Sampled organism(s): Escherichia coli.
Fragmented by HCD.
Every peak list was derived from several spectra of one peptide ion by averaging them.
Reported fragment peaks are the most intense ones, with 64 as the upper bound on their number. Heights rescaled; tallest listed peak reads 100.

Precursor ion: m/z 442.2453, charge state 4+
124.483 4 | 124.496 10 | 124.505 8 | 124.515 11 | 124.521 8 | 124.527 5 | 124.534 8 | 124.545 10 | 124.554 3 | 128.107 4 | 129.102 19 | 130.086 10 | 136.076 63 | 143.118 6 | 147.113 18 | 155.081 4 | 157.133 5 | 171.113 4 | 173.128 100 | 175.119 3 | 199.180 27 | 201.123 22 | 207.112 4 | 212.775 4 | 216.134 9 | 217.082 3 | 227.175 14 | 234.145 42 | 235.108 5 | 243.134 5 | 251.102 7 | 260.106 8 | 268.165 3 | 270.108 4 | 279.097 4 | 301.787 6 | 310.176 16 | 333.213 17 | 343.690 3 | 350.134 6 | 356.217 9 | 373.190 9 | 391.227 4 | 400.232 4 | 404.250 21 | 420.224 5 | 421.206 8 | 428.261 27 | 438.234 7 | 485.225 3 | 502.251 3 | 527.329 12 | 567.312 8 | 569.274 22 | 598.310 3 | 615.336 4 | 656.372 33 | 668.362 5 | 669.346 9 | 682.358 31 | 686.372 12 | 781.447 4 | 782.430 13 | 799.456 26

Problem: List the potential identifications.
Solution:
1. QVHHIAIIATDYAVSK | 0.99

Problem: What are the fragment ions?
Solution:
147.113,y1
234.145,y2
333.213,y3
404.250,y4
567.312,y5
502.251,b4
615.336,b5
686.372,b6
343.690,b6++
799.456,b7
400.232,b7++
129.102,y1-H2O
130.086,y1-NH3
216.134,y2-H2O
485.225,b4-NH3
598.310,b5-NH3
668.362,b6-H2O
669.346,b6-NH3
781.447,b7-H2O
782.430,b7-NH3
391.227,b7-H2O++
350.134,internal DYA
421.206,internal YAVS
136.076,imm(Y)

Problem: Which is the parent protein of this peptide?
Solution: Uncharacterized protein YaeR (yaeR, P52096), residues 6 to 21.